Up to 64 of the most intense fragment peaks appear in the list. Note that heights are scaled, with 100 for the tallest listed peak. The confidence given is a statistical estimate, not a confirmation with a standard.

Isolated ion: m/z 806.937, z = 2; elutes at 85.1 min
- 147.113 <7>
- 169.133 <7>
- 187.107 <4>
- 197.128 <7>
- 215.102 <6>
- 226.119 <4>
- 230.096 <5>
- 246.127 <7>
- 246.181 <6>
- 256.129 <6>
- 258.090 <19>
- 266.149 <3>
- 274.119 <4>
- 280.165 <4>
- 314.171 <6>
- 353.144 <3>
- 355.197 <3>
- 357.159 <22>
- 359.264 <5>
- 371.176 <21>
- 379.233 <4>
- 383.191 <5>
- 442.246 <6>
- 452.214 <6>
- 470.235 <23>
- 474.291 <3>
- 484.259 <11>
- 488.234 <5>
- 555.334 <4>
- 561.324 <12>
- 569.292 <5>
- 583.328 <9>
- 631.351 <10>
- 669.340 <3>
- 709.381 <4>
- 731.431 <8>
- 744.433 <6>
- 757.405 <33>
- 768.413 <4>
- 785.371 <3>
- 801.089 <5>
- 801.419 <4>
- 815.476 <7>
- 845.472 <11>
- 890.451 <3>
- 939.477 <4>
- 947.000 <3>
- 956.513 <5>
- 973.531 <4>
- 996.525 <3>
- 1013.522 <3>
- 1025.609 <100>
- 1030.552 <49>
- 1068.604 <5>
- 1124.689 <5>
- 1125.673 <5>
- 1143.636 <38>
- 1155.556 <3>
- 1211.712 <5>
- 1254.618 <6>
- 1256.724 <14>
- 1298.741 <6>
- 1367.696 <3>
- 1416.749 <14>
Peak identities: 147.11 y1 +K, 246.18 y2 +V, 359.26 y3 +L, 474.29 y4 +D, 561.32 y5 +S, 731.43 y7 +GI, 845.47 y8 +N, 973.53 y9 +Q, 1030.55 y10 +G, 1143.64 y11 +L, 1256.72 y12 +I, 1416.75 y13 +C(cam), 757.41 y14^2 +P, 197.13 b2 +VP, 357.16 b3 +C(cam), 583.33 b5 +IL, 768.41 b7 +GQ, 939.48 b9 +NG, 1254.62 b12 +ISD, 1367.70 b13 +L, 956.51 y9-17, 1013.52 y10-17, 169.13 a2, 555.33 a5, 230.10 internal PC(cam)-28, 258.09 internal PC(cam), 371.18 internal PC(cam)I, 484.26 internal PC(cam)IL, 669.34 internal PC(cam)ILGQ
Candidate: VPC(cam)ILGQNGISDLVK (very strong)
Formula: C70H121N19O22S
Calculated monoisotopic mass: 1611.8654 Da
Matched intensity: 55%
Cleavages seen: 14 of 14
Source protein: L-lactate dehydrogenase A chain (LDHA, P00338)
Precursor neutral mass: 1611.859 Da
Residues the ladder does not order: none
Probably co-isolated: VDVSSVPLAIGLTGQR, charge 2, m/z 806.46; its peaks: 215.10 b2, 314.17 b3, 488.23 b5, 631.35 y6, 744.43 y7, 815.48 y8, 1025.61 y10, 1211.71 y12, 1298.74 y13

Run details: Organism: Homo sapiens. The sample: strain: NB4; material: cells; medium: RPMI-1640; method: label-free nanoLC-MS/MS, Q Exactive, Top10 HCD. The method of fragmentation was HCD.